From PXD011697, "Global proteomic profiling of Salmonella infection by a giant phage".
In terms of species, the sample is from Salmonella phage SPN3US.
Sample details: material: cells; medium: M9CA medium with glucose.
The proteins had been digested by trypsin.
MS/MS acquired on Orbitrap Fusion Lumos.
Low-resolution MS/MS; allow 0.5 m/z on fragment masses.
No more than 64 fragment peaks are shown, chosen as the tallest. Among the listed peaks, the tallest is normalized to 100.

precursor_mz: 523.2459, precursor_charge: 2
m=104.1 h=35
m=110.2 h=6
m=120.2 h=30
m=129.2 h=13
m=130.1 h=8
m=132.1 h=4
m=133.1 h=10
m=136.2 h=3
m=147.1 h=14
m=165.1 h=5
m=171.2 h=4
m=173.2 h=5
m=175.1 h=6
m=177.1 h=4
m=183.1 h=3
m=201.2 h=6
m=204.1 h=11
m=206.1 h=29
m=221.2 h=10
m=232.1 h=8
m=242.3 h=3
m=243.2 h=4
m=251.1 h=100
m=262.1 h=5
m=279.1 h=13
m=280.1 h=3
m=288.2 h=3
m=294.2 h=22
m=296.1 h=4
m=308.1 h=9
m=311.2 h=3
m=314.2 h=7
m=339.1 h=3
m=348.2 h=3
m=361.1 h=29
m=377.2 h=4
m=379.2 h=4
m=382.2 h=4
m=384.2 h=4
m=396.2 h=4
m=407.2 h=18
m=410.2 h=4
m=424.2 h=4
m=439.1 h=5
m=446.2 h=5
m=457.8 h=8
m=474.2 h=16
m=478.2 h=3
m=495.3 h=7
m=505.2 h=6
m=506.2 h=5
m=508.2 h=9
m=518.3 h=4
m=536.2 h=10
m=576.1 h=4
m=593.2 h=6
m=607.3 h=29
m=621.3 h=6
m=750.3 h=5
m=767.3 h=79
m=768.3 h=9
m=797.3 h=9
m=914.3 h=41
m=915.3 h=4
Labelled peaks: y(1) +K = 147.1 | y(2) +F = 294.2 | y(3) +L = 407.2 | y(4) +E = 536.2 | y(5) +A = 607.3 | y(6) +C[Carbamidomethyl] = 767.3 | y(6)^2 = 384.2 | y(7) +F = 914.3 | y(7)^2 = 457.8 | b(2) +MF = 279.1 | b(3) +C[Carbamidomethyl] = 439.1 | y(4)-18 = 518.3 | y(6)-17 = 750.3 | a(2) = 251.1 | Imm-F = 120.2 | y(6) iso1 = 768.3 | y(7) iso1 = 915.3
Putative peptide: MFC[Carbamidomethyl]AELFK
Confidence: 0.99
Theoretical neutral mass: 1044.4773 Da; Error: -0.0 ppm; Matched intensity: 53%; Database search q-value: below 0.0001; Protein: Uncharacterized protein (SPN3US_0074, G5DEG7)